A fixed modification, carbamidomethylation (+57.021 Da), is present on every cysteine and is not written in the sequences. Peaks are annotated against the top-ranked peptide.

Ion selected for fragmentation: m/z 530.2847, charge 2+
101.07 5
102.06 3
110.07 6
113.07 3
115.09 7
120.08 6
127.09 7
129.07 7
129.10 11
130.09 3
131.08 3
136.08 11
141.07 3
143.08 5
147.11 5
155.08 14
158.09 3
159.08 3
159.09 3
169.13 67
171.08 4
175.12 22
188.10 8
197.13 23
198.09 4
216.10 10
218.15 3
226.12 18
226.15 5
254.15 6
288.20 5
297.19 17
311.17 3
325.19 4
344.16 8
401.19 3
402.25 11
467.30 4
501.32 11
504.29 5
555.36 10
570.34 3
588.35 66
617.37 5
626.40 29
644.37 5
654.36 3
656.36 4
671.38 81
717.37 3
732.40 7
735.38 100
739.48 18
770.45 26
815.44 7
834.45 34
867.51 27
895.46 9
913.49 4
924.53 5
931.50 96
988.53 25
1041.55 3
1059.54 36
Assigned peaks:
- 101.07: a2
- 127.09: int GP-CO
- 129.07: b2
- 155.08: int GP
- 158.09: y1-NH3
- 169.13: int PV-CO
- 175.12: y1
- 197.13: int PV
- 226.12: b3
- 254.15: int GPV
- 288.20: y2
- 297.19: a4
- 325.19: b4
- 344.16: int PVM(ox)
- 401.19: int GPVM(ox)
- 402.25: y3
- 501.32: y4
- 570.34: y5-H2O
- 588.35: y5
- 671.38: y6-CH4SO
- 717.37: y6-H2O
- 735.38: y6
- 770.45: y7-CH4SO
- 834.45: y7
- 867.51: y8-CH4SO
- 913.49: y8-H2O
- 924.53: y9-CH4SO
- 931.50: y8
- 988.53: y9
Proposed peptide: AGPVM(ox)SVNIR [high]
Formula: C44H78N14O14S; Calculated monoisotopic mass: 1058.5543 Da; Matched intensity: 74%; Protein: adenylate cyclase (Tb04.3I12.1040, Q583D2); Residues: 1167-1176; Organism: Trypanosoma brucei

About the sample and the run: The sample material stems from Trypanosoma brucei. The sample: material: cells; time: bloodstream form. Digestion protease: trypsin. Which instrument? Q Exactive. Peaks come from MaxQuant's processed lists, in which most multiply charged fragments are given as 1+.